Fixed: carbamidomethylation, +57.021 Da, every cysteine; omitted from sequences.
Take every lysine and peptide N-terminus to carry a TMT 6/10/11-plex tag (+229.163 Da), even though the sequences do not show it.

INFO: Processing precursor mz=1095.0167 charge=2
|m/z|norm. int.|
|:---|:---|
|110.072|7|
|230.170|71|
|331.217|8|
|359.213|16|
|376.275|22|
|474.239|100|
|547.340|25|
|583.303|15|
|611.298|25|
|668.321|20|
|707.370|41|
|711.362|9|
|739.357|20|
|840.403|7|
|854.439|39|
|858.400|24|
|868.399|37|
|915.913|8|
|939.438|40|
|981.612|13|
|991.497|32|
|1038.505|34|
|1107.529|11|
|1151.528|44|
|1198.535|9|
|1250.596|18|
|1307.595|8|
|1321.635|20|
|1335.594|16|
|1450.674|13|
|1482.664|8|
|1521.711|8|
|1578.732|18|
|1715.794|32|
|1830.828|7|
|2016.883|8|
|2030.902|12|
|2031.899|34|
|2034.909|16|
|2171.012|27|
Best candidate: EDHGAEAVCHFCGNK
Confidence: 99%
Chemical formula: C86[13C]8H143N25[15N]2O29S2
Error: -0.3 ppm
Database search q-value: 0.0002
What each peak is: {"b2": 474.24, "tag ion": 230.17, "y7": 1151.53, "y4": 707.37, "b7": 939.44, "y5": 854.44, "b6": 868.40, "b8": 1038.51, "y13": 1715.79, "y6": 991.50, "b3": 611.30, "y3": 547.34, "y13++": 858.40, "y1": 376.28, "b4": 668.32, "b5": 739.36, "y9": 1321.64, "y12": 1578.73, "y8": 1250.60, "b10": 1335.59, "b1": 359.21, "a3": 583.30, "y10": 1450.67, "a5": 711.36, "b9": 1198.54, "a10": 1307.60, "a1": 331.22, "y14++": 915.91, "y11": 1521.71, "b11": 1482.66, "Imm-H": 110.07, "a6": 840.40, "y14": 1830.83}

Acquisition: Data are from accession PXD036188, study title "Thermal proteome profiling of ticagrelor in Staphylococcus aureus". The sample was taken from Staphylococcus aureus. Experimental condition: tmt mix: ticagrelor doses and temperatures (2D thermal proteome profiling). The proteins were cleaved with trypsin. Run on Q Exactive.